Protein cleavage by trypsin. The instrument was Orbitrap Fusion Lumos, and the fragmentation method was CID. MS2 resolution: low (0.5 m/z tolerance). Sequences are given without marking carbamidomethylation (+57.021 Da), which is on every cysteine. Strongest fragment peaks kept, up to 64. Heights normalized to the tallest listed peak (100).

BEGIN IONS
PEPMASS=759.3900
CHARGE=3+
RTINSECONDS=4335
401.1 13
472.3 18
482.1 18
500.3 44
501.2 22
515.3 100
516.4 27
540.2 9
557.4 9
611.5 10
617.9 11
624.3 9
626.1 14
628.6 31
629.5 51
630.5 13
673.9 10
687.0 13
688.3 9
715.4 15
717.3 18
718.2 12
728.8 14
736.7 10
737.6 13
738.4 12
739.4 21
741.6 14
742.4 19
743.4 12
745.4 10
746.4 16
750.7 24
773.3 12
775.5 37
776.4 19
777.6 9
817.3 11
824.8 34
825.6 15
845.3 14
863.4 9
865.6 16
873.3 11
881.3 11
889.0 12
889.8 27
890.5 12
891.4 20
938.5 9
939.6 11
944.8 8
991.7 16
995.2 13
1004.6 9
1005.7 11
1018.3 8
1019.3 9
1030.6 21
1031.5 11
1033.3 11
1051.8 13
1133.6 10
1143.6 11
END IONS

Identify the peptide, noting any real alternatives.
1. ASELVEQSWIENDFIPTVAK: 99%

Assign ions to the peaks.
401.1 -> b4 | 500.3 -> b5 | 515.3 -> y5 | 516.4 -> y5+i | 628.6 -> y6 | 629.5 -> b6 | 630.5 -> b6+i | 717.3 -> y12(2+) | 739.4 -> b7-H2O | 775.5 -> y7 | 776.4 -> y7+i | 824.8 -> y14(2+) | 889.0 -> y15(2+) | 890.5 -> y8 | 938.5 -> y16(2+) | 995.2 -> y17(2+) | 1004.6 -> y9 | 1030.6 -> b9 | 1031.5 -> b9+i | 1133.6 -> y10 | 1143.6 -> b10

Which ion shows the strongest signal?
m/z 515.3 is due to y5, that is, the last 5 residues (PTVAK), charge 1+.